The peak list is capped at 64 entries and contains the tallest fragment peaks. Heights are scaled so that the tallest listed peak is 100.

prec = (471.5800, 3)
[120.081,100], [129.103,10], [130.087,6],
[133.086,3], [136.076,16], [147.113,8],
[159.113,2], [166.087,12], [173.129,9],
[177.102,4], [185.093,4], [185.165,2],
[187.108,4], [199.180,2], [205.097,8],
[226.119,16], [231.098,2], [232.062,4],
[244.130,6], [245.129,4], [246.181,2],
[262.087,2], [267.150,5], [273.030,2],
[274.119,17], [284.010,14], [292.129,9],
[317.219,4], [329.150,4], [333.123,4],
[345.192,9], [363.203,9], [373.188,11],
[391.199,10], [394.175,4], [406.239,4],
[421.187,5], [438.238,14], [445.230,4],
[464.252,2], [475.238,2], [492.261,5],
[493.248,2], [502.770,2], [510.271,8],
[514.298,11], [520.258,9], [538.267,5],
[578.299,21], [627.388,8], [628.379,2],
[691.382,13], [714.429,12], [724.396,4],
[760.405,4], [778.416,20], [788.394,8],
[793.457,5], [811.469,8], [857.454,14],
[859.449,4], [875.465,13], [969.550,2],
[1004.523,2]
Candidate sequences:
1. FGSVFPSLNM(ox)AVK	99%
Calculated mass: 1411.7170 Da | Cleavages seen: 11 of 12 | Protein: Bridging integrator 3 (BIN3, Q9NQY0) | Location: 114-126 | Measured neutral mass: 1411.718 Da | Order not shown by the fragments: F1-G2
Assigned peaks: 120.081 -> Imm-F, 129.103 -> y1-H2O+, 130.087 -> y1-NH3+, 147.113 -> y1+, 159.113 -> y3++, 177.102 -> a2+, 185.093 -> PS internal, 187.108 -> SV internal, 205.097 -> b2+, 226.119 -> GSV-H2O internal, 244.130 -> GSV internal, 245.129 -> FP internal, 246.181 -> y2+, 262.087 -> NM(ox) internal, 274.119 -> b3-H2O+, 292.129 -> b3+, 317.219 -> y3+, 333.123 -> NM(ox)A internal, 363.203 -> a4+, 373.188 -> b4-H2O+, 391.199 -> b4+, 406.239 -> y8-CH4SO++, 438.238 -> y8++, 464.252 -> y4+, 502.770 -> y9-H2O++, 510.271 -> a5+, 514.298 -> y5-CH4SO+, 520.258 -> b5-H2O+, 538.267 -> b5+, 578.299 -> y5+, 627.388 -> y6-CH4SO+, 691.382 -> y6+, 760.405 -> y7-H2O+, 778.416 -> y7+, 811.469 -> y8-CH4SO+, 857.454 -> y8-H2O+, 875.465 -> y8+, 1004.523 -> y9-H2O+

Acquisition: The biological source of the sample is Homo sapiens. Proteolysis: trypsin. For these spectra the fragmentation method was HCD.